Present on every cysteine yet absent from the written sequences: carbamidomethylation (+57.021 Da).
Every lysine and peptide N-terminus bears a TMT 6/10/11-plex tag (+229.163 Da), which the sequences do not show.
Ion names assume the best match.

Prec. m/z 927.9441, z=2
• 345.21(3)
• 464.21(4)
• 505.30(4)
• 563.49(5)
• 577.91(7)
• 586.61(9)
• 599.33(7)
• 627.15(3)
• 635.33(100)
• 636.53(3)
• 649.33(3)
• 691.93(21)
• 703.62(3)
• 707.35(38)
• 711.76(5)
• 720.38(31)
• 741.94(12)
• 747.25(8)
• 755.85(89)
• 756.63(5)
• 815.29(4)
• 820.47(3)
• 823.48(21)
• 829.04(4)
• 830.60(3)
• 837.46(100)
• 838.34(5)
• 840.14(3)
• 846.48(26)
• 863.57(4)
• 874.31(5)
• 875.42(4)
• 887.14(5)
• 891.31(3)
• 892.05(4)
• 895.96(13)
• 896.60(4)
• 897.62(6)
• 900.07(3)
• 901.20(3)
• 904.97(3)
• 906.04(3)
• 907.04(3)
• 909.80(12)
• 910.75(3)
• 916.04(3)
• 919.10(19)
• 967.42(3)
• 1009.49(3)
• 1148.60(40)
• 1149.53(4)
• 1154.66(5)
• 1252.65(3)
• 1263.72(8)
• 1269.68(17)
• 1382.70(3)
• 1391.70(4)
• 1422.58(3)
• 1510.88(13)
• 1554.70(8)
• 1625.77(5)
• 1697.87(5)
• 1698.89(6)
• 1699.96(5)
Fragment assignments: y2 at 345.21; b2 at 464.21; y5 at 586.61; b8(2+) at 635.33; b9(2+) at 691.93; b4 at 707.35; b10(2+) at 720.38; b11(2+) at 755.85; b12(2+) at 837.46; b5-17 at 846.48; b5 at 863.57; precursor-18(2+) at 919.10; b6-17 at 1009.49; y9 at 1148.60; y9+i at 1149.53; b7 at 1154.66; b8-17 at 1252.65; y10 at 1263.72; b8 at 1269.68; b9 at 1382.70; y11 at 1391.70; b11 at 1510.88; y12 at 1554.70
Best candidate: AYQDRYQDLGAYY
Reliability: confident
Molecular formula: C82[13C]4H120N19[15N]O26
Monoisotopic mass: 1853.8787 Da
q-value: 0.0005
Protein: NADH dehydrogenase [ubiquinone] 1 beta subcomplex subunit 10 (Ndufb10, A6HCX0)
Position in protein: 138-150
Termini: one end was not made by the enzyme
Order taken from the database: Y6-Q7

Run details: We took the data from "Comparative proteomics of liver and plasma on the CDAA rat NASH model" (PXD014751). Species of origin: Rattus norvegicus. Enzyme: trypsin. Spectra were recorded on Orbitrap Fusion Lumos using CID fragmentation. Fragments were measured at unit resolution, so match them within 0.5 m/z.